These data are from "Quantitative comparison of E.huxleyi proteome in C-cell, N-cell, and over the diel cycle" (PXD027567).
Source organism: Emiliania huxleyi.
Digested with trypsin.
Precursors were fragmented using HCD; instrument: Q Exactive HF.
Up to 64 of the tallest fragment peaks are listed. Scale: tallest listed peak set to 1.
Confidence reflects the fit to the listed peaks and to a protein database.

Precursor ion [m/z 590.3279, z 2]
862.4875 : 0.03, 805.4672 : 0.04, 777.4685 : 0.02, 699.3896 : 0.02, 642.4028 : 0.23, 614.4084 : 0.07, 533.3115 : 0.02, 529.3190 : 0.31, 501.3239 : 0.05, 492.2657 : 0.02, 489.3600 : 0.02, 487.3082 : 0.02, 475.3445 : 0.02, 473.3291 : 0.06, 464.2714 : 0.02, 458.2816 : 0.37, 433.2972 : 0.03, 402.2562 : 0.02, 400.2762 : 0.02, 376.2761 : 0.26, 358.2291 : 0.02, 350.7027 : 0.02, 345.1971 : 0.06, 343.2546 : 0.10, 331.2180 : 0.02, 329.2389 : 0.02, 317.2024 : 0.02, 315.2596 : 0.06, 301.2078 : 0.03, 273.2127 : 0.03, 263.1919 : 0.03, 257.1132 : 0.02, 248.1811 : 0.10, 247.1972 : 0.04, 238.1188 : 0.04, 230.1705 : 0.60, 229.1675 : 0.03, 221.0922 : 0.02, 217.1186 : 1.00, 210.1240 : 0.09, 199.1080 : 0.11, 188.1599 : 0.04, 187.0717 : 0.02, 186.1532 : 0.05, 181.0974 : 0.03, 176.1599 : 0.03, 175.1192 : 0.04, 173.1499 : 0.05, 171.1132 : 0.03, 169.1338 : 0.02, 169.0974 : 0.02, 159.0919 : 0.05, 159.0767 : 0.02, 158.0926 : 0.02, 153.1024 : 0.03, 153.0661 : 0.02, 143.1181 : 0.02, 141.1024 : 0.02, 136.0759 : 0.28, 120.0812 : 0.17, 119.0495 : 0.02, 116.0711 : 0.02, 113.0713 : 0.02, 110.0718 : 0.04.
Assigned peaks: y2 = 217.12, b1 = 343.25, b2 = 458.28, b3 = 529.32, b4 = 642.40, b5 = 805.47, b6 = 862.49, y2-18 = 199.11, a1 = 315.26, a3 = 501.32, a4 = 614.41, a5 = 777.47, int(GT) = 159.08, int(DA) = 187.07, int(YG) = 221.09, imm. Y = 136.08, intact tag = 230.17
Putative peptide: (+229.16)-LDALYGTPT (0.99)
Chemical formula: C51[13C]4H87N10[15N]O17
Explained intensity: 65%
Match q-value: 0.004
Protein's organism: Emiliania huxleyi
Observed mass: 1178.641 Da
Order not shown by the fragments: P8-T9